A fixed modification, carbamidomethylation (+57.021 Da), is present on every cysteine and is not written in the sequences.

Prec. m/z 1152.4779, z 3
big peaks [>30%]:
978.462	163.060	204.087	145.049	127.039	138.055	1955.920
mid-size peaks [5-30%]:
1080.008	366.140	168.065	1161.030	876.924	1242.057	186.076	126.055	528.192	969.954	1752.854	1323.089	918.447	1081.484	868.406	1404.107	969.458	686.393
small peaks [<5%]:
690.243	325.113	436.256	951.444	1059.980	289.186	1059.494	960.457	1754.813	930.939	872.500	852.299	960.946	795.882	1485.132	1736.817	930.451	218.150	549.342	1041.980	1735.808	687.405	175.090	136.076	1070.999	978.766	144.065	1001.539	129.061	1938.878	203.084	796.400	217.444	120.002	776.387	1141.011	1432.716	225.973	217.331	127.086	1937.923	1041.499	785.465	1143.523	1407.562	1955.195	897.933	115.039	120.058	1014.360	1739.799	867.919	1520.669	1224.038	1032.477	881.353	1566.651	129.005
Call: AMYSANN(HexNAc2Hex8)ESVHLFAAK, probability 0.90
Modifications: an N-glycan of composition HexNAc2Hex8 on N7
Elemental formula: C141H223N23O74S
Share of listed intensity explained: 57%
Observed mass: 3454.412 Da
Order taken from the database: A1-M2, Y3-N7, A15-K16
Assignments:
218.150 → y2
289.186 → y3
436.256 → y4
549.342 → y5
686.393 → y6
785.465 → y7
872.500 → y8
1001.539 → y9
203.084 → b2
881.353 → b8
175.090 → a2
138.055 → HexNAc fragment oxonium
144.065 → HexNAc fragment oxonium
168.065 → HexNAc-2H2O oxonium
186.076 → HexNAc-H2O oxonium
204.087 → HexNAc oxonium
366.140 → HexHexNAc oxonium
528.192 → Hex2HexNAc oxonium
876.924 → Y0(2+)
978.462 → Y1(2+)
1080.008 → Y2(2+)
1161.030 → Y3(2+)
1242.057 → Y4(2+)
1323.089 → Y5(2+)
1752.854 → Y0
1955.920 → Y1
136.076 → imm Y

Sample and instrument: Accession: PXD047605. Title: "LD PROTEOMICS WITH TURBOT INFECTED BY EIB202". The analysed material came from Scophthalmus maximus. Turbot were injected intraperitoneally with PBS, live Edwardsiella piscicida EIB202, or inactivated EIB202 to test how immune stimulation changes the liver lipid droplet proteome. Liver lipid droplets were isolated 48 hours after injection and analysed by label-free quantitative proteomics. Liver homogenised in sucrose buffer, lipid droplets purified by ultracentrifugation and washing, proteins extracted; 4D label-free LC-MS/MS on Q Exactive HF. Sample details: material: liver lipid droplets; time: 48 hours post-injection; treatment: PBS injection (control). Protease for the digest: trypsin. Measured on Q Exactive HF (HCD).